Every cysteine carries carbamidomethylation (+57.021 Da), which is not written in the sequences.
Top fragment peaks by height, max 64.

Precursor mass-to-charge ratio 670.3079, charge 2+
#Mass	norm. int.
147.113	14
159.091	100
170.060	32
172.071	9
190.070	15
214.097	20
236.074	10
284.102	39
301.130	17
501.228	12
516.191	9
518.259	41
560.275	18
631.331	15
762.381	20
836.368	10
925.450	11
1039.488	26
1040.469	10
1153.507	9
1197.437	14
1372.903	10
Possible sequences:
1) WNNYMINQEK	secure
Elemental formula: C59H86N16O18S; Error: -1.1 ppm; Explained intensity: 61%; Measured neutral mass: 1338.601 Da; Order taken from the database: W1-N2, M5-I6, N7-E9
Fragment annotation:
- 147.113: y1
- 518.259: y4
- 762.381: y6
- 925.450: y7
- 1039.488: y8
- 301.130: b2
- 501.228: y4-NH3
- 284.102: b2-NH3
- 159.091: immonium W

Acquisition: Proteins were subjected to digestion with trypsin. Fragmentation method: HCD.